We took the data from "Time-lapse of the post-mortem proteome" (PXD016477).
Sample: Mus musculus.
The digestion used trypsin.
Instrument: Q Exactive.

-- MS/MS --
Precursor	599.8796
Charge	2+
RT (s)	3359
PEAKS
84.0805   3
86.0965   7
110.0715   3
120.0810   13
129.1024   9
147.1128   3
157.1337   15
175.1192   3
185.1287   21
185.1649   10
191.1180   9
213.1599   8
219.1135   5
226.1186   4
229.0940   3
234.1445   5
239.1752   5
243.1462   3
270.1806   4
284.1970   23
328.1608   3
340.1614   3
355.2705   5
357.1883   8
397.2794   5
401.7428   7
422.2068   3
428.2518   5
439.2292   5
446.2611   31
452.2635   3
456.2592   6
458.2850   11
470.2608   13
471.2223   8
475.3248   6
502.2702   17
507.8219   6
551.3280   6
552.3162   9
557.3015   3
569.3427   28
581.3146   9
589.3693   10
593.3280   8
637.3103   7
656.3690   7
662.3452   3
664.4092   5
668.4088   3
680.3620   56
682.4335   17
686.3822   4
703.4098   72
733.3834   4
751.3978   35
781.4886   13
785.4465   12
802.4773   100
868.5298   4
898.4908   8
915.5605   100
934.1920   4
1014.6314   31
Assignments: K-NH3 immonium 84.0805, L/I immonium 86.0965, y1-H2O 129.1024, y1 147.1128, a2 157.1337, b2 185.1287, internal LV-CO 185.1649, internal LV 213.1599, internal NN 229.0940, y2 234.1445, internal NK 243.1462, b3 284.1970, internal VNN 328.1608, internal NNK 357.1883, b4 397.2794, y7 2+ 401.7428, internal VNNK 456.2592, y8 2+ 458.2850, y4 475.3248, y9 2+ 507.8219, y5 589.3693, y6-NH3 686.3822, y6 703.4098, y7-NH3 785.4465, y7 802.4773, y8 915.5605, y9 1014.6314
Possible peptides:
1. ALVLVNNKISK (very high)
Modified residues: none; Formula: C54H99N15O15; Theoretical neutral mass: 1197.7445 Da; Bond coverage: 8 of 10; Source protein: Biglycan (Bgn, P28653); Protein positions: 119-129; Residues the ladder does not order: A1-L2, K8-I9